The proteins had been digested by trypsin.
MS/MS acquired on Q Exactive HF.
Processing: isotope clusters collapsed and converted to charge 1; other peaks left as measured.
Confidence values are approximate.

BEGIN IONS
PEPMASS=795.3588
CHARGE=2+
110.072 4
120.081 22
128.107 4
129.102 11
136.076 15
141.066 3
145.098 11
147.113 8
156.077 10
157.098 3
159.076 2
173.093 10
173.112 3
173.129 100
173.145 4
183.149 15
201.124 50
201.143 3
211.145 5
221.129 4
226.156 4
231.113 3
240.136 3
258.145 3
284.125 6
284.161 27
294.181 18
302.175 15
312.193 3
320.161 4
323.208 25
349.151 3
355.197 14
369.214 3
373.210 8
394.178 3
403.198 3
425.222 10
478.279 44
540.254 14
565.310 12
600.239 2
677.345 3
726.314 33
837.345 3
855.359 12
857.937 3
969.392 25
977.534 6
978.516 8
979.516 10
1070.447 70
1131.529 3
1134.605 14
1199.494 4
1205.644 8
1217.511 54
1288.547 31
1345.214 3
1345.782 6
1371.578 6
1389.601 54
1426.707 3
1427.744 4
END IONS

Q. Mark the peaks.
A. 147.113: y1+ +K, 294.181: y2+ +F, 425.222: y3+ +M, 540.254: y4+ +D, 726.314: y6+ +GE, 855.359: y7+ +E, 969.392: y8+ +N, 1070.447: y9+ +T, 1217.511: y10+ +F, 1288.547: y11+ +A, 1389.601: y12+ +T, 201.124: b2+ +TV, 302.175: b3+ +T, 373.210: b4+ +A, 129.102: y1-H2O+, 837.345: y7-H2O+, 1199.494: y10-H2O+, 1371.578: y12-H2O+, 284.161: b3-H2O+, 355.197: b4-H2O+, 173.129: a2+, 145.098: int. TA-CO, 173.093: int. TA, 320.161: int. TAF, 120.081: immonium F

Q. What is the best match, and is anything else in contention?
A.
1. TVTAFTNEGEDMFK - very high

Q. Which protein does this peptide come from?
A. D-lactate dehydratase (VDGE_09321, A0A366NI64), residues 160 to 173; number of other genes with the same peptide: 1.

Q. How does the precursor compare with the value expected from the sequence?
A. The calculated m/z comes out at 795.3612, for an error of -3.1 ppm.

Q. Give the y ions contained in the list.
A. y1, y2, y3, y4, y6, y7, y8, y9, y10, y11 and y12.

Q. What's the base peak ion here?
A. m/z 173.129 represents a2+, namely the first 2 residues (TV), charge 1+, minus CO.